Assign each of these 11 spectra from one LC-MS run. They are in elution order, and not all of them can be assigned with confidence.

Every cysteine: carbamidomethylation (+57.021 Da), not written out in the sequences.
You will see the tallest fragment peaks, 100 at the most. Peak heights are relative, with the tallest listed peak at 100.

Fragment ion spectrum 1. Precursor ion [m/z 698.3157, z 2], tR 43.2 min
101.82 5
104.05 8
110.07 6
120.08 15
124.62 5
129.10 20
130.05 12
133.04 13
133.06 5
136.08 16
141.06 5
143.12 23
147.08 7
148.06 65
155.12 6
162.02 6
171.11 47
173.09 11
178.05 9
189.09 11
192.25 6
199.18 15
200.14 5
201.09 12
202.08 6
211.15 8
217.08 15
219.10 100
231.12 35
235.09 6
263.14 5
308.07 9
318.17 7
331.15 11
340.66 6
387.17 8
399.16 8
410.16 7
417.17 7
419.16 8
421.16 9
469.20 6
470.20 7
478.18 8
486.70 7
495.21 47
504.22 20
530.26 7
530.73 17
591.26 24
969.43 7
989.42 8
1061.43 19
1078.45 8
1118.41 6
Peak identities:
m/z 148.06: y_1 +E
m/z 219.10: y_2 +A
m/z 318.17: y_3 +V
m/z 171.11: b_2 +AV
m/z 331.15: b_3 +C
m/z 478.18: b_4 +M[Oxidation]
m/z 591.26: b_5 +I
m/z 1078.45: b_10
m/z 130.05: y_1-H2O
m/z 201.09: y_2-H2O
m/z 989.42: b_9-H2O
m/z 1061.43: b_10-NH3
m/z 143.12: a_2
m/z 173.09: internal-TA
m/z 202.08: internal-SN
m/z 308.07: internal-CM[Oxidation]
m/z 417.17: internal-SNNT
m/z 421.16: internal-CM[Oxidation]I
m/z 104.05: imm M
m/z 133.04: imm C(cam)
Rank 1: AVCM[Oxidation]ISNNTAVAE, probability 99%
Chemical formula: C55H94N16O22S2
Precursor mass error: -0.1 ppm
Intensity explained: 52%
Bonds covered: 7 of 12
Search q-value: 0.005

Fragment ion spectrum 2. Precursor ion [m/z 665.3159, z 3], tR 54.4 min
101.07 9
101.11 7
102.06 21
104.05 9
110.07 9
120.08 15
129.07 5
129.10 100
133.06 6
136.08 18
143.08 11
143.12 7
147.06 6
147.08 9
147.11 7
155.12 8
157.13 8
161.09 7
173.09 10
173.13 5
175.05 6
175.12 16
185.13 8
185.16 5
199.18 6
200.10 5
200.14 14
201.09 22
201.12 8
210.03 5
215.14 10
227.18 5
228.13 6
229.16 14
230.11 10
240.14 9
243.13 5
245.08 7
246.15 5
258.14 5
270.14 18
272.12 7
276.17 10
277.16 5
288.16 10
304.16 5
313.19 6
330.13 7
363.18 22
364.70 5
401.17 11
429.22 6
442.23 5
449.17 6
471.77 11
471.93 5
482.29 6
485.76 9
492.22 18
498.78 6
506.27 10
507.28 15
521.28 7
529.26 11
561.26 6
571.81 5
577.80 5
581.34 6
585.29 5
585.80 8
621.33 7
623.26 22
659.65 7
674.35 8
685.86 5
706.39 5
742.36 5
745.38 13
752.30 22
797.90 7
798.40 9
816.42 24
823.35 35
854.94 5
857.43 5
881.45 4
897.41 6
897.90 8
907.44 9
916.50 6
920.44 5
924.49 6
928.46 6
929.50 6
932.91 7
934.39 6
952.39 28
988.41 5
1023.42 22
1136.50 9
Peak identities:
m/z 175.12: y_1 +R
m/z 363.18: y_3 +GM
m/z 492.22: y_4 +E
m/z 623.26: y_5 +M
m/z 752.30: y_6 +E
m/z 823.35: y_7 +A
m/z 952.39: y_8 +E
m/z 1023.42: y_9 +A
m/z 1136.50: y_10 +L
m/z 897.41: y_16++
m/z 932.91: y_17++ +A
m/z 200.14: b_2 +KA
m/z 529.26: b_5 +AEE
m/z 364.70: b_7++ +KA
m/z 857.43: b_8 +E
m/z 429.22: b_8++
m/z 485.76: b_9++ +L
m/z 521.28: b_10++ +A
m/z 585.80: b_11++ +E
m/z 934.39: y_8-H2O
m/z 742.36: b_14-H2O++
m/z 101.11: a_1
m/z 272.12: internal-AAE
m/z 330.13: internal-AEE
m/z 401.17: internal-AAEE
m/z 102.06: imm E
m/z 104.05: imm M
Rank 1: KAAEEKAELAEAEMEGMR via the M+1 peak, probability 99%
Chemical formula: C81H137N23O31S2
Intensity explained: 34%
Bonds covered: 13 of 17
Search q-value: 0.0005

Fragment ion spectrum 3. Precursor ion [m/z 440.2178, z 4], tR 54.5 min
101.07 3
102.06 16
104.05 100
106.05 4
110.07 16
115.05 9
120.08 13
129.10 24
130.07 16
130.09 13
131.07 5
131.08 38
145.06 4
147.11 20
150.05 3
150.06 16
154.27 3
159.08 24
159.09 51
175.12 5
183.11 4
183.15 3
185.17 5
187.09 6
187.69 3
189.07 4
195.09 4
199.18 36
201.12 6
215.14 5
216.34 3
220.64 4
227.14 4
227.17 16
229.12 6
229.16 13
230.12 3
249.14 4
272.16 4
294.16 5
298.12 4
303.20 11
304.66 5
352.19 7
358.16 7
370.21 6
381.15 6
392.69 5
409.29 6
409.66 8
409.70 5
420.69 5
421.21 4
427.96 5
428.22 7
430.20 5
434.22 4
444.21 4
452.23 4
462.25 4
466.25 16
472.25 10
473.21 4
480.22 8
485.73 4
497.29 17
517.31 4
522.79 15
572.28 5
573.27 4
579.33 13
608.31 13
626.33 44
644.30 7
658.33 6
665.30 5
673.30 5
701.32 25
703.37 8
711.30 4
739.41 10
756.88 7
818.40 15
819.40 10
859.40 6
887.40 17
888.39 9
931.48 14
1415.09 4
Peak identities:
m/z 147.11: y_1 +K
m/z 303.20: y_3 +GV
m/z 220.64: y_4++ +H
m/z 497.29: y_5 +G
m/z 249.14: y_5++
m/z 626.33: y_6 +E
m/z 739.41: y_7 +I
m/z 370.21: y_7++
m/z 352.19: y_9+++ +EW
m/z 466.25: y_12+++ +SRV
m/z 189.07: b_2 +MG
m/z 129.10: y_1-H2O
m/z 130.09: y_1-NH3
m/z 229.16: y_2-NH3
m/z 608.31: y_6-H2O
m/z 304.66: y_6-H2O++
m/z 294.16: internal-HGV
m/z 381.15: internal-EGHG
m/z 472.25: internal-SRVE
m/z 102.06: imm E
m/z 104.05: imm M
m/z 110.07: imm H
m/z 159.09: imm W
Rank 1: MGGDSRVEWIEGHGVK via the M+1 peak, probability 99%
Chemical formula: C75H117N23O24S
Intensity explained: 44%
Bonds covered: 9 of 15
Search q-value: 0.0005

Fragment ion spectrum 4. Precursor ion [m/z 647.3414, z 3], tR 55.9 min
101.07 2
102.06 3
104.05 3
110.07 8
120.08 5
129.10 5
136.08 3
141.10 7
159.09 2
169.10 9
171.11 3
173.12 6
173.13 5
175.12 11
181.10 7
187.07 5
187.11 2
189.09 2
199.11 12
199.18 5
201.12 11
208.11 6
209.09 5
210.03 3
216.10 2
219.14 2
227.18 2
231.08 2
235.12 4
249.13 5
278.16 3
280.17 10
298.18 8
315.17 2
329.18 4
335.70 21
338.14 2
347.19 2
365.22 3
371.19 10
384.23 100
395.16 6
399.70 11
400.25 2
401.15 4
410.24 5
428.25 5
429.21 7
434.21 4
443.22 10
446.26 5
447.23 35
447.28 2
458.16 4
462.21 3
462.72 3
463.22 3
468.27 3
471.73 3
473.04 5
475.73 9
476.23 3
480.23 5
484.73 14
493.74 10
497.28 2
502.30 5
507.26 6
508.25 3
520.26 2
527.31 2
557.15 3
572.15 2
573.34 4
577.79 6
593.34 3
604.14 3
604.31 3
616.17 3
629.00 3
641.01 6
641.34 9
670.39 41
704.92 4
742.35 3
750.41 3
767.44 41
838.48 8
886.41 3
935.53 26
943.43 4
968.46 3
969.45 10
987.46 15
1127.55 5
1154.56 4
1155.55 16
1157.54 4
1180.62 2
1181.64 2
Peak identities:
m/z 175.12: y_1 +R
m/z 502.30: y_4 +VVE
m/z 573.34: y_5 +A
m/z 670.39: y_6 +P
m/z 335.70: y_6++
m/z 767.44: y_7 +P
m/z 384.23: y_7++
m/z 838.48: y_8 +A
m/z 935.53: y_9 +P
m/z 468.27: y_9++
m/z 750.41: y_7-NH3
m/z 208.11: b_2-H2O
m/z 209.09: b_2-NH3
m/z 338.14: b_3-NH3
m/z 395.16: b_4-NH3
m/z 507.26: b_5-H2O
m/z 508.25: b_5-NH3
m/z 604.31: b_6-H2O
m/z 742.35: b_7-NH3
m/z 371.19: b_7-H2O++
m/z 399.70: b_8-H2O++
m/z 886.41: b_9-NH3
m/z 443.22: b_9-H2O++
m/z 987.46: b_10-NH3
m/z 493.74: b_10-H2O++
m/z 1154.56: b_12-H2O
m/z 1155.55: b_12-NH3
m/z 577.79: b_12-H2O++
m/z 101.07: a_1
m/z 641.01: parent-H2O+++
m/z 141.10: internal-PA-CO
m/z 169.10: internal-PA
m/z 171.11: internal-GL
m/z 181.10: internal-TP-H2O
m/z 187.07: internal-EG
m/z 189.09: internal-ST
m/z 199.11: internal-TP
m/z 235.12: internal-PH
m/z 365.22: internal-PPAV
m/z 102.06: imm E
m/z 110.07: imm H
m/z 641.34: parent-H2O+++ M+1
Rank 1: QPEGLPHGSTPAPPAVVER via the M+1 peak, probability 90%
Chemical formula: C85H135N25O27
Intensity explained: 63%
Bonds covered: 7 of 18
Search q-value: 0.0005

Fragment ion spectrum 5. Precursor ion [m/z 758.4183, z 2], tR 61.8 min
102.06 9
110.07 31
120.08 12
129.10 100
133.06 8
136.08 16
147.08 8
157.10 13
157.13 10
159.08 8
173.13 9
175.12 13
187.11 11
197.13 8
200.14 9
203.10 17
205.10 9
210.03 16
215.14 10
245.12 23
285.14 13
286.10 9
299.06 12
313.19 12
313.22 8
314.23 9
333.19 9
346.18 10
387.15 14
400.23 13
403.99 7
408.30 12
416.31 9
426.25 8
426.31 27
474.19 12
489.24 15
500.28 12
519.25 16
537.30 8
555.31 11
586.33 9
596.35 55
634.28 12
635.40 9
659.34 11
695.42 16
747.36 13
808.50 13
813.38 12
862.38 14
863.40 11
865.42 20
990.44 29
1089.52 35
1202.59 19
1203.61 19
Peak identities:
m/z 175.12: y_1 +R
m/z 333.19: y_3 +GT
m/z 519.25: y_5 +GE
m/z 634.28: y_6 +D
m/z 747.36: y_7 +L
m/z 862.38: y_8 +D
m/z 990.44: y_9 +Q
m/z 1089.52: y_10 +V
m/z 1202.59: y_11 +L
m/z 313.22: b_3 +ALK
m/z 426.31: b_4 +L
m/z 408.30: b_4-H2O
m/z 157.13: a_2
m/z 102.06: imm E
Rank 1: ALKLVQDLDGEGTR via the M+1 peak, probability 99%
Chemical formula: C64H111N19O23
Intensity explained: 26%
Bonds covered: 9 of 13
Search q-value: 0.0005

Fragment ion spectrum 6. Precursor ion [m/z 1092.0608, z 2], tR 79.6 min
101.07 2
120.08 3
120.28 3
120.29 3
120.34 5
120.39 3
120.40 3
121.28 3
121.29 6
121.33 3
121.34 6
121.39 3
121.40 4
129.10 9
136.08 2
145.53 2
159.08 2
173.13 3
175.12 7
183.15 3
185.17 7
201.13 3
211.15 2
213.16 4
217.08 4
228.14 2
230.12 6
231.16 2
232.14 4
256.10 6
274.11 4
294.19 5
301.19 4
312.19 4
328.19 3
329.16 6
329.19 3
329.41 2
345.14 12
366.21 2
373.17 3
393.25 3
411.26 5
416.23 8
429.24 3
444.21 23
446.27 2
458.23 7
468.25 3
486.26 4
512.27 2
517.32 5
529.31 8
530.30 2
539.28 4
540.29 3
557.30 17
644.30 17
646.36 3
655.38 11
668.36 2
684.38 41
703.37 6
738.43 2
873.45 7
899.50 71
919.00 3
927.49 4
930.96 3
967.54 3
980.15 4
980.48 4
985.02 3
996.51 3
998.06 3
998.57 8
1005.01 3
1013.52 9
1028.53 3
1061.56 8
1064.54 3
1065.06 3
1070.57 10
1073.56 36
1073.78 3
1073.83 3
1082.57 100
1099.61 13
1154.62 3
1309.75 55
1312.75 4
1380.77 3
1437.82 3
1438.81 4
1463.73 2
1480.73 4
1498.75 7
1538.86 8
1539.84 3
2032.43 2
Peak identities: no assignments
Rank 1: unknown

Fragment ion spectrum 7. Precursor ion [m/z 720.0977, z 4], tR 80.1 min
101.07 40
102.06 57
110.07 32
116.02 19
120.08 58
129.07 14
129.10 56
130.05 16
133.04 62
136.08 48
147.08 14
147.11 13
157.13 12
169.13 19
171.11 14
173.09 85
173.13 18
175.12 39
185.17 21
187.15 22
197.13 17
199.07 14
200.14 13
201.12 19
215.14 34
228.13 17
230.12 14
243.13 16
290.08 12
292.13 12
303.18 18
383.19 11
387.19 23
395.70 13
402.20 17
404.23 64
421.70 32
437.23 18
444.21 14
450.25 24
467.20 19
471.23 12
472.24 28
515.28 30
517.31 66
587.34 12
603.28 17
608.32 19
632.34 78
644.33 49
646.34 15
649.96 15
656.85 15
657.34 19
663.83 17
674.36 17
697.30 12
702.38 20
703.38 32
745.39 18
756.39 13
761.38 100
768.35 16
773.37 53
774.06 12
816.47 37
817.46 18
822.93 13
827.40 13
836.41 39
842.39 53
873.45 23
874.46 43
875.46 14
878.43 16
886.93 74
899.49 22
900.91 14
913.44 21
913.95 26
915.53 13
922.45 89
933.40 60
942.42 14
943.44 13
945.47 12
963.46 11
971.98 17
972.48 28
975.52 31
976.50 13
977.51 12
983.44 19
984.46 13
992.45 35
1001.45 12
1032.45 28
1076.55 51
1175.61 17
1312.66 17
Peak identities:
m/z 175.12: y_1 +R
m/z 303.18: y_2 +Q
m/z 404.23: y_3 +T
m/z 517.31: y_4 +L
m/z 632.34: y_5 +D
m/z 761.38: y_6 +E
m/z 874.46: y_7 +I
m/z 975.52: y_8 +T
m/z 1076.55: y_9 +T
m/z 1175.61: y_10 +V
m/z 656.85: y_11++ +H
m/z 756.39: y_13++ +AQ
m/z 836.41: y_14++ +C
m/z 886.93: y_15++ +T
m/z 922.45: y_16++ +A
m/z 971.98: y_17++ +V
m/z 200.14: b_2 +KA
m/z 402.20: b_4 +SD
m/z 515.28: b_5 +L
m/z 644.33: b_6 +E
m/z 773.37: b_7 +E
m/z 387.19: b_7++
m/z 933.40: b_8 +C
m/z 467.20: b_8++
m/z 1032.45: b_9 +V
m/z 1001.45: b_18++
m/z 827.40: y_14-H2O++
m/z 878.43: y_15-NH3++
m/z 913.44: y_16-H2O++
m/z 913.95: y_16-NH3++
m/z 963.46: y_17-NH3++
m/z 942.42: b_17-NH3++
m/z 992.45: b_18-H2O++
m/z 171.11: internal-VA
m/z 173.09: internal-AT
m/z 173.13: internal-VT-CO
m/z 187.15: internal-TI-CO
m/z 197.13: internal-TI-H2O
m/z 201.12: internal-VT
m/z 215.14: internal-TI
m/z 230.12: internal-TQ
m/z 243.13: internal-LE
m/z 290.08: internal-EC
m/z 101.07: imm Q
m/z 102.06: imm E
m/z 110.07: imm H
m/z 133.04: imm C(cam)
m/z 972.48: y_17++ M+1
Rank 1: KASDLEECVATCAQHVTTIEDLTQR via the M+2 peak, probability 99%
Chemical formula: C117H195N35O45S2
Intensity explained: 62%
Bonds covered: 21 of 24
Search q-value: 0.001

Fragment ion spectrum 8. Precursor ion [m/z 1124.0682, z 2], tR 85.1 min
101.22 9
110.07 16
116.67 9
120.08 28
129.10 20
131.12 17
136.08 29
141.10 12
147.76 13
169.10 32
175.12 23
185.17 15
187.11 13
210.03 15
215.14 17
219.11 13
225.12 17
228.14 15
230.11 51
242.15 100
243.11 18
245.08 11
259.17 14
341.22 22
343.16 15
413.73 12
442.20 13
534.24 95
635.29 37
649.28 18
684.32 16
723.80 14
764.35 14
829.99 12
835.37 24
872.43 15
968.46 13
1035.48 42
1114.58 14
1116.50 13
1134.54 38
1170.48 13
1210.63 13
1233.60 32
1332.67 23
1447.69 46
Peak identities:
m/z 243.11: y_2 +HS
m/z 534.24: y_5 +PGH
m/z 635.29: y_6 +T
m/z 835.37: y_8 +AE
m/z 1035.48: y_10 +SL
m/z 1134.54: y_11 +V
m/z 1233.60: y_12 +V
m/z 1332.67: y_13 +V
m/z 1447.69: y_14 +D
m/z 242.15: b_2 +LQ
m/z 341.22: b_3 +V
m/z 225.12: b_2-NH3
m/z 684.32: b_7-NH3
m/z 169.10: internal-SV-H2O
m/z 187.11: internal-SV
m/z 228.14: internal-QV
m/z 110.07: imm H
Rank 1: LQVDSASVDVVVSLAETPGHHS, probability 99%
Chemical formula: C96H155N27O35
Precursor mass error: +1.8 ppm
Intensity explained: 55%
Bonds covered: 11 of 21
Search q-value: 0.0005

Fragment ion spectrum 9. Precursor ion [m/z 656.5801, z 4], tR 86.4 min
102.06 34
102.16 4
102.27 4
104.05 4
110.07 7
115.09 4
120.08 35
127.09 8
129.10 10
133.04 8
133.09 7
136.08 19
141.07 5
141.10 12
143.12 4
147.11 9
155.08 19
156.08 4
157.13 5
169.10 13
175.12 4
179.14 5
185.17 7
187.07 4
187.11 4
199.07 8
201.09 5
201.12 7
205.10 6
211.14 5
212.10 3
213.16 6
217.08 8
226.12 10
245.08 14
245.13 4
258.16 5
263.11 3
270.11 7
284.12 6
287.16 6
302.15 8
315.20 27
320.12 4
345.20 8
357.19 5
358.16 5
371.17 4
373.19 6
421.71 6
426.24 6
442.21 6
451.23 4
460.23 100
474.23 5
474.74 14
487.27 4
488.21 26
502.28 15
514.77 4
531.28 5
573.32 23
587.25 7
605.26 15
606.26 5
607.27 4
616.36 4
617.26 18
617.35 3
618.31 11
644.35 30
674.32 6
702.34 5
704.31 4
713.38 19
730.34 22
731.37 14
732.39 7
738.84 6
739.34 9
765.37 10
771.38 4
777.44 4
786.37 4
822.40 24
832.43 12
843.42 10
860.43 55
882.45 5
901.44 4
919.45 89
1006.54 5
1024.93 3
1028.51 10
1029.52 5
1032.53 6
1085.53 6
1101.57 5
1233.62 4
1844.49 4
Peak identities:
m/z 147.11: y_1 +K
m/z 315.20: y_3 +PA
m/z 531.28: y_5 +SE
m/z 618.31: y_6 +S
m/z 765.37: y_7 +F
m/z 822.40: y_8 +G
m/z 919.45: y_9 +P
m/z 460.23: y_9++
m/z 1032.53: y_10 +L
m/z 258.16: b_2 +RT
m/z 502.28: b_4 +PF
m/z 573.32: b_5 +A
m/z 287.16: b_5++
m/z 644.35: b_6 +A
m/z 731.37: b_7 +S
m/z 860.43: b_8 +E
m/z 1028.51: b_10 +PA
m/z 514.77: b_10++
m/z 1085.53: b_11 +G
m/z 674.32: b_13++ +FD
m/z 738.84: b_14++ +E
m/z 129.10: y_1-H2O
m/z 201.12: y_2-NH3
m/z 426.24: y_4-H2O
m/z 901.44: y_9-H2O
m/z 451.23: y_9-H2O++
m/z 713.38: b_7-H2O
m/z 357.19: b_7-H2O++
m/z 421.71: b_8-H2O++
m/z 786.37: b_15-H2O++
m/z 843.42: b_16-NH3++
m/z 616.36: a_6
m/z 832.43: a_8
m/z 127.09: internal-PG-CO
m/z 141.10: internal-PA-CO
m/z 155.08: internal-PG
m/z 169.10: internal-PA
m/z 199.07: internal-SE-H2O
m/z 205.10: internal-GF
m/z 211.14: internal-LP
m/z 217.08: internal-SE
m/z 226.12: internal-PAG
m/z 245.08: internal-DE
m/z 263.11: internal-FD
m/z 302.15: internal-PGF
m/z 320.12: internal-GFD
m/z 358.16: internal-DEL
m/z 373.19: internal-PAGF
m/z 474.23: internal-PFAAS
m/z 488.21: internal-PAGFD
m/z 605.26: internal-PGFSSE
m/z 617.26: internal-PAGFDE
m/z 102.06: imm E
m/z 120.08: imm F
m/z 739.34: b_14++ M+1
Rank 1: RTPFAASEPAGFDELLPGFSSEPAK via the M+2 peak, probability 99%
Chemical formula: C119H177N29O38
Intensity explained: 76%
Bonds covered: 18 of 24
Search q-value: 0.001

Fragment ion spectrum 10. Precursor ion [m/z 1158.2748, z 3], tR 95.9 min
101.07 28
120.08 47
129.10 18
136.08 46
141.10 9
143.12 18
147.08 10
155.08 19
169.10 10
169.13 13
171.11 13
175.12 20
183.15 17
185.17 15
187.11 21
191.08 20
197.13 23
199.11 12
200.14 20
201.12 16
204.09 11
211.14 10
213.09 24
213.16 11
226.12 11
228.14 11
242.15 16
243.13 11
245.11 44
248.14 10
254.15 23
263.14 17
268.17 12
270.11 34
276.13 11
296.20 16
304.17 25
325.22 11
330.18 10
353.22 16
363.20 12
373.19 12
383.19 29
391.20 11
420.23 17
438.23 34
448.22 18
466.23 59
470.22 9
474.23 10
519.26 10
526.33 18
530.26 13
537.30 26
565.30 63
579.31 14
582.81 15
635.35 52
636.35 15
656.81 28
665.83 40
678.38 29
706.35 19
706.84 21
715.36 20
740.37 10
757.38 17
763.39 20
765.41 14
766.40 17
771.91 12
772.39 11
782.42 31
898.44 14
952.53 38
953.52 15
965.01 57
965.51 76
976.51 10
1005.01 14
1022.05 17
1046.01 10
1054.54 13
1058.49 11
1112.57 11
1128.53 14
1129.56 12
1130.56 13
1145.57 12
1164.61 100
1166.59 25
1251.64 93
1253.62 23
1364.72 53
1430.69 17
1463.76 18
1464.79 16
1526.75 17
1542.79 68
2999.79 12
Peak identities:
m/z 175.12: y_1 +R
m/z 635.35: y_5
m/z 782.42: y_6 +F
m/z 952.53: y_8 +GL
m/z 1164.61: y_10 +PD
m/z 582.81: y_10++
m/z 1251.64: y_11 +S
m/z 1364.72: y_12 +I
m/z 965.01: y_18++
m/z 276.13: b_2 +QF
m/z 1145.57: b_9
m/z 1430.69: b_12 +GEV
m/z 772.39: b_13++ +L
m/z 1005.01: b_18++
m/z 1054.54: b_19++ +V
m/z 1128.53: b_9-NH3
m/z 706.84: b_12-H2O++
m/z 1526.75: b_13-NH3
m/z 763.39: b_13-H2O++
m/z 101.07: a_1
m/z 248.14: a_2
m/z 254.15: internal-GPV
m/z 270.11: internal-PDG
m/z 296.20: internal-PVV
m/z 353.22: internal-GPVV
m/z 383.19: internal-LPDG
m/z 466.23: internal-PDGPV
m/z 565.30: internal-PDGPVV
m/z 120.08: imm F
m/z 136.08: imm Y
m/z 965.51: y_18++ M+1
Rank 1: QFLEN[Deamidated]IRQDGEVLPDGPVVISPDGLFPSLYR via the M+1 peak, probability 40%; or QFLENIRQDGEVLPDGPVVISPDGLFPSLYR via the M+2 peak, probability 30%; or QFLENIRQ[Deamidated]DGEVLPDGPVVISPDGLFPSLYR via the M+1 peak, probability 15%

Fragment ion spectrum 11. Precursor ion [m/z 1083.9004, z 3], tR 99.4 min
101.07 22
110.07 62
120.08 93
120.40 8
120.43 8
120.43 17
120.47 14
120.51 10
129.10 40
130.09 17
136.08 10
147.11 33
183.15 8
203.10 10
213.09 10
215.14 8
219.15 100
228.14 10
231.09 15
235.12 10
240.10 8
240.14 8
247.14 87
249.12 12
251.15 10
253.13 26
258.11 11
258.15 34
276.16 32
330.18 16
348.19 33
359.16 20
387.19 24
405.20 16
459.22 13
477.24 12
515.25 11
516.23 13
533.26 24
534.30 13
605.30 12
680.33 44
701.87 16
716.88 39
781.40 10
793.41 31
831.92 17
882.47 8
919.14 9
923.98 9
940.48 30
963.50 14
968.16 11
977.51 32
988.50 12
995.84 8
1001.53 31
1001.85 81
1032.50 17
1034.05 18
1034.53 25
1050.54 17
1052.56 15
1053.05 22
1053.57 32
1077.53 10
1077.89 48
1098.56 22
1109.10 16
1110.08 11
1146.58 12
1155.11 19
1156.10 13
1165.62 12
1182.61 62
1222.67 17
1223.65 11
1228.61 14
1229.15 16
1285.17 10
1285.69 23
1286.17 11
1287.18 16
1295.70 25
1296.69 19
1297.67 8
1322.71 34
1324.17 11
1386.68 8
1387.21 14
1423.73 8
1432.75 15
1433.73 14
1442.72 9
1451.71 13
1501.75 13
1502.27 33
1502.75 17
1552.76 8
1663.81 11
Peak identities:
m/z 147.11: y_1 +K
m/z 276.16: y_2 +E
m/z 405.20: y_3 +E
m/z 203.10: y_3++
m/z 533.26: y_4 +Q
m/z 680.33: y_5 +F
m/z 793.41: y_6 +L
m/z 940.48: y_7 +F
m/z 1053.57: y_8 +L
m/z 1182.61: y_9 +E
m/z 1295.70: y_10 +I
m/z 1432.75: y_11 +H
m/z 716.88: y_11++
m/z 781.40: y_12++ +E
m/z 831.92: y_13++ +T
m/z 923.98: y_15++ +AI
m/z 988.50: y_16++ +E
m/z 1052.56: y_17++ +K
m/z 1109.10: y_18++ +L
m/z 1165.62: y_19++ +L
m/z 1222.67: y_20++ +N
m/z 1287.18: y_21++ +E
m/z 1322.71: y_22++ +A
m/z 1501.75: y_25++ +TEQ
m/z 1050.54: y_26+++ +F
m/z 247.14: b_2 +VF
m/z 348.19: b_3 +T
m/z 477.24: b_4 +E
m/z 605.30: b_5 +Q
m/z 1032.50: b_9
m/z 701.87: b_12++ +LKE
m/z 977.51: b_17++
m/z 1034.05: b_18++ +I
m/z 1098.56: b_19++ +E
m/z 1155.11: b_20++ +L
m/z 1285.17: b_22++ +FL
m/z 129.10: y_1-H2O
m/z 130.09: y_1-NH3
m/z 258.15: y_2-H2O
m/z 387.19: y_3-H2O
m/z 515.25: y_4-H2O
m/z 516.23: y_4-NH3
m/z 1442.72: y_24-NH3++
m/z 330.18: b_3-H2O
m/z 459.22: b_4-H2O
m/z 1146.58: b_20-NH3++
m/z 219.15: a_2
m/z 1077.89: parent-NH3+++
m/z 215.14: internal-IT
m/z 228.14: internal-NL
m/z 240.10: internal-EQ-H2O
m/z 249.12: internal-FT
m/z 251.15: internal-HI
m/z 258.11: internal-EQ
m/z 359.16: internal-TEQ
m/z 101.07: imm Q
m/z 110.07: imm H
m/z 120.08: imm F
Rank 1: VFTEQAENLLKEAITEHIELFLFQEEK via the M+1 peak, probability 99%
Chemical formula: C149H230N34O47
Intensity explained: 69%
Bonds covered: 25 of 26
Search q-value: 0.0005

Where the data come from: The sample was obtained from Marchantia polymorpha. The study sets up miniTurbo-based proximity biotin labelling in the liverwort Marchantia polymorpha, using the plasma membrane SNARE proteins MpSYP12A and MpSYP13B as baits. Streptavidin pulldowns are compared with a Myc co-immunoprecipitation approach to identify candidate interactors of each SNARE. The digesting enzyme was trypsin. The peptide ions were fragmented by HCD; the mass spectrometer was Q Exactive.